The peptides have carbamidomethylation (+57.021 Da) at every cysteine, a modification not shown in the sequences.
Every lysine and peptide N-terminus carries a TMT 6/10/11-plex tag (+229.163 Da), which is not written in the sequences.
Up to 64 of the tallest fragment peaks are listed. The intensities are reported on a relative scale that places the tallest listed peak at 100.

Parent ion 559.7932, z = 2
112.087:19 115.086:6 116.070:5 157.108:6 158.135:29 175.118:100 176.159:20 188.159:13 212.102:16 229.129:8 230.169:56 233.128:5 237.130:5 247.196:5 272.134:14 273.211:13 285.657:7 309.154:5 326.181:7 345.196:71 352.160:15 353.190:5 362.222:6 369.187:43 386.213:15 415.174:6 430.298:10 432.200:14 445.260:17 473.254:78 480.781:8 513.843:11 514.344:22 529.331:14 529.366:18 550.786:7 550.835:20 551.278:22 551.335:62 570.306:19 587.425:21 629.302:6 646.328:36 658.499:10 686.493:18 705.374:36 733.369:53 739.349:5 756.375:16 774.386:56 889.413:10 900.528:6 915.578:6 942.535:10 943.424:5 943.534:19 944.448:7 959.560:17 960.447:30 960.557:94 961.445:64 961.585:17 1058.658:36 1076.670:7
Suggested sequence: DQPYPNR [almost certain, 98%]
Mods: only the fixed ones | Calculated mass: 1117.5719 Da | Error: -0.1 ppm | Intensity explained: 47% | Backbone bonds with an ion: 5 of 6 | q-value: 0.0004 | Species: Nematostella vectensis | Neutral mass: 1117.572 Da | Order not shown by the fragments: P5-N6
Ion assignments: 175.12 (y1) | 473.25 (b2) | 345.20 (b1) | 774.39 (y6) | 230.17 (intact tag) | 733.37 (b4) | 369.19 (y3-NH3) | 646.33 (y5) | 705.37 (a4) | 551.28 (precursor-NH3²⁺) | 112.09 (immonium R-NH3) | 570.31 (b3) | 445.26 (a2) | 386.21 (y3) | 272.13 (y2-NH3) | 550.79 (precursor-H2O²⁺) | 157.11 (y1-H2O) | 629.30 (y5-NH3)

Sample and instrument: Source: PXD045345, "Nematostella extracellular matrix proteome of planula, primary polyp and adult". Sample source (organism): Nematostella vectensis. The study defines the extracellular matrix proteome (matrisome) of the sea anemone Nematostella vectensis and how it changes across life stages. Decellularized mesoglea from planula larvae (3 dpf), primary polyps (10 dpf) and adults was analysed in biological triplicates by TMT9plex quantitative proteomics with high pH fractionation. The peptides result from digestion with trypsin. Instrument: Q Exactive.